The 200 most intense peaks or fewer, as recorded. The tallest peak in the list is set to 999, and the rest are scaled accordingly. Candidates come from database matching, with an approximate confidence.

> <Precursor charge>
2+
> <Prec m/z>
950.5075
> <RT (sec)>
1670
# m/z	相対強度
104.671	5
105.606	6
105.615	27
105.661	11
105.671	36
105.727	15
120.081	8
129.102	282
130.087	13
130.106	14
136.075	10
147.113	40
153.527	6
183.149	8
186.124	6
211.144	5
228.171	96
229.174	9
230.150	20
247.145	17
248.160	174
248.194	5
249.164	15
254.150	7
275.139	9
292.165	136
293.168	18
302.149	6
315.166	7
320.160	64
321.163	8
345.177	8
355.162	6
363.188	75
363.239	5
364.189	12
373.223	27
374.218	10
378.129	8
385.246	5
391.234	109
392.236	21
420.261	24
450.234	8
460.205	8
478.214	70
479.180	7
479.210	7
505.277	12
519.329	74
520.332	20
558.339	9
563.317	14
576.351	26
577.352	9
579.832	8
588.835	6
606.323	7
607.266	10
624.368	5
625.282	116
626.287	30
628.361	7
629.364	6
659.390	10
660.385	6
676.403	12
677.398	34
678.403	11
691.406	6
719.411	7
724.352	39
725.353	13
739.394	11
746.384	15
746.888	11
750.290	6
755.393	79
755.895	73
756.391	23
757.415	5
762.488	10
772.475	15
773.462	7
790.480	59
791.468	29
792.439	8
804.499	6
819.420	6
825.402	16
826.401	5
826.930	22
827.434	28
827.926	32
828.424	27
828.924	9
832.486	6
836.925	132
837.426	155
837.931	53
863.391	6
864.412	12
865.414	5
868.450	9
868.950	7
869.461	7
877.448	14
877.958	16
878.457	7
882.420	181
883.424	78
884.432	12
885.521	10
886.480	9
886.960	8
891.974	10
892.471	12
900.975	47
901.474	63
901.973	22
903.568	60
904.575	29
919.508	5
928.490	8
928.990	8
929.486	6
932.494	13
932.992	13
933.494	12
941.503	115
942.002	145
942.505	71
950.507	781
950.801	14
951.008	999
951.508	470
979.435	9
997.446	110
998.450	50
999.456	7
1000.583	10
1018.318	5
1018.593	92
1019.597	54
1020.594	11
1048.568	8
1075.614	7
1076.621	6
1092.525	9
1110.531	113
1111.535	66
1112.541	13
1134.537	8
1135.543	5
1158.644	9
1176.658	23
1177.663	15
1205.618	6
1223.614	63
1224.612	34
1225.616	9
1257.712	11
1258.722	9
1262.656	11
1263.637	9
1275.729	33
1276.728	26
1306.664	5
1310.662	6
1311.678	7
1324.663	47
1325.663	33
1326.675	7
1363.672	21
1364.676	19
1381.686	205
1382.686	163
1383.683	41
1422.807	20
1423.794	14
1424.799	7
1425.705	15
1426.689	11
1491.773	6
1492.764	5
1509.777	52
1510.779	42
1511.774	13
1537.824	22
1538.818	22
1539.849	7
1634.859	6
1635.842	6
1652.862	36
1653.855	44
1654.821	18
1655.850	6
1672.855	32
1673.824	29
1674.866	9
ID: VKYKGTLLDGTVFDDTK
Conf.: 0.99
Modified residues: none | Monoisotopic mass: 1898.9989 Da | Explained intensity: 91% | Backbone bonds with an ion: 16 of 16 | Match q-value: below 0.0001 | Taxon: Akkermansia muciniphila | Order not fixed by the main ion series: none
Fragment annotation: immonium F = 120.081; y1-H2O = 129.102; y1-NH3 = 130.087; y1-H2O isotope = 130.106; immonium Y = 136.075; y1 = 147.113; int KG = 186.124; b2-NH3 = 211.144; b2 = 228.171; b2 isotope = 229.174; y2-H2O = 230.150; int VF = 247.145; y2 = 248.160; y2 isotope = 249.164; int KY = 292.165; int KY isotope = 293.168; y3-H2O = 345.177; y3 = 363.188; a3 = 363.239; y3 isotope = 364.189; b3-H2O = 373.223; int FDD = 378.129; int GTLL = 385.246; b3 = 391.234; b3 isotope = 392.236; int KYK = 420.261; int YKGT = 450.234; y4-H2O = 460.205; y4 = 478.214; int FDDT = 479.180; b4 = 519.329; b4 isotope = 520.332; b5-H2O = 558.339; b5 = 576.351; b5 isotope = 577.352; b11-H2O++ = 579.832; b11++ = 588.835; y5-H2O = 607.266; y5 = 625.282; y5 isotope = 626.287; b6-H2O = 659.390; b6 = 677.398; b6 isotope = 678.403; y6 = 724.352; y6 isotope = 725.353; y14-H2O++ = 746.384; y14-H2O++ isotope = 746.888; y14++ = 755.393; y14++ isotope = 755.895; y14++ 2nd isotope = 756.391; a7 = 762.488; b7-H2O = 772.475; b7-NH3 = 773.462; b7 = 790.480; y7 = 825.402; y7 isotope = 826.401; b15++ = 826.930; b15++ isotope = 827.434; y15-H2O++ = 827.926; y15-H2O++ isotope = 828.424; y15-H2O++ 2nd isotope = 828.924; y15++ = 836.925; y15++ isotope = 837.426; y15++ 2nd isotope = 837.931; y8-H2O = 864.412; y8-H2O isotope = 865.414; b16-H2O++ = 868.450; b16-H2O++ isotope = 868.950; b16++ = 877.448; y8 = 882.420; y8 isotope = 883.424; y8 2nd isotope = 884.432; y16-H2O++ = 891.974; y16-H2O++ isotope = 892.471; y16++ = 900.975; y16++ isotope = 901.474; y16++ 2nd isotope = 901.973; b8 = 903.568; b8 isotope = 904.575; parent-H2O++ = 941.503; parent-NH3++ = 942.002; parent-NH3++ isotope = 942.505; parent++ = 950.507; parent++ isotope = 951.008; parent++ 2nd isotope = 951.508; y9-H2O = 979.435; y9 = 997.446; y9 isotope = 998.450; y9 2nd isotope = 999.456; b9-H2O = 1000.583; b9 = 1018.593; b9 isotope = 1019.597; b9 2nd isotope = 1020.594; b10 = 1075.614; b10 isotope = 1076.621; y10-H2O = 1092.525; y10 = 1110.531; y10 isotope = 1111.535; y10 2nd isotope = 1112.541; b11-H2O = 1158.644; b11 = 1176.658; b11 isotope = 1177.663; y11 = 1223.614; y11 isotope = 1224.612; y11 2nd isotope = 1225.616; b12-H2O = 1257.712; b12-H2O isotope = 1258.722; b12 = 1275.729; b12 isotope = 1276.728; y12 = 1324.663; y12 isotope = 1325.663; y12 2nd isotope = 1326.675; y13-H2O = 1363.672; y13-H2O isotope = 1364.676; y13 = 1381.686; y13 isotope = 1382.686; y13 2nd isotope = 1383.683; b13 = 1422.807; y14-H2O = 1491.773; y14-H2O isotope = 1492.764; y14 = 1509.777; y14 isotope = 1510.779; y14 2nd isotope = 1511.774; b14 = 1537.824; b14 isotope = 1538.818; b15 = 1652.862; b15 isotope = 1653.855; y15-H2O = 1654.821; y15 = 1672.855

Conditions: The sample was obtained from Akkermansia muciniphila ATCC BAA-835. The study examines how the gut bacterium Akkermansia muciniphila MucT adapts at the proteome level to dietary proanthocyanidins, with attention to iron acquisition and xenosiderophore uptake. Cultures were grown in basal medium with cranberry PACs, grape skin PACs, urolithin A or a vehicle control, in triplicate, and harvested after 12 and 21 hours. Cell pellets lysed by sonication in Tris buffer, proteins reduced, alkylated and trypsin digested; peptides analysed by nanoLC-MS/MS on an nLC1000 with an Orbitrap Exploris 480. Recorded for this sample: strain: MucT (ATCC BAA-835); material: cells; medium: basal medium; treatment: vehicle control; time: 21 h. Digestion enzyme: trypsin. Instrument and fragmentation method: Orbitrap Exploris 480, HCD.